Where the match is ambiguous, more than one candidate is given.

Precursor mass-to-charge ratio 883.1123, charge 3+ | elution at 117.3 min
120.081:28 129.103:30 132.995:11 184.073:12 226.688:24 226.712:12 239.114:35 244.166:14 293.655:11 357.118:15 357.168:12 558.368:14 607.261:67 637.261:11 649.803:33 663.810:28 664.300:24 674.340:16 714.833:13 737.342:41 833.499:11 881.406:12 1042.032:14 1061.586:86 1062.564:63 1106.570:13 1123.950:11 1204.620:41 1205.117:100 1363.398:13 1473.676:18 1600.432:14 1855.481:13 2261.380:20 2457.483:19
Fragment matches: 558.368 [y5], 833.499 [y7], 1061.586 [y9], 607.261 [b11^2], 663.810 [b12^2], 1473.676 [b13], 737.342 [b13^2], 129.103 [y1-18], 674.340 [internal PMQFGI], 120.081 [imm(F)]
Matches:
- KVEAAHC[Carbamidomethyl]AAC[Carbamidomethyl]DLFIPMQFGIIQK (confidence 0.90)
Mods: carbamidomethylation on C7 and carbamidomethylation on C10 | Chemical formula: C118H187N31O32S3 | Share of listed intensity explained: 38% | Backbone bonds with an ion: 6 of 22 | Protein: A-kinase anchor protein 8-like (AKAP8L, Q9ULX6) | Protein positions: 478-500 | Taxon: Homo sapiens

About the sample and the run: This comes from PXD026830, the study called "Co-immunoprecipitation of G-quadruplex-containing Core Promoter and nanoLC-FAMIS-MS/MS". Sample organism: Homo sapiens. The study asks how G-quadruplex structures in core promoter DNA influence transcription by identifying nuclear proteins that bind a biotin-labeled G4-forming core promoter DNA. Pull-downs with HEK293T nuclear extract were done with or without the G4-stabilizing ligand TMPyP4 (20 µM). Biotinylated G4-containing core promoter DNA on streptavidin beads incubated with HEK293T nuclear extract ± TMPyP4; on-bead two-step trypsin digestion in urea, C18 StageTip desalting; EASY-nLC Hypersil GOLD C18, 3 h gradient, Orbitrap Exploris 480 with FAIMS Pro. Enzymatic digestion was performed using trypsin. The fragmentation method was HCD, and the measurements were made on Orbitrap Exploris 480.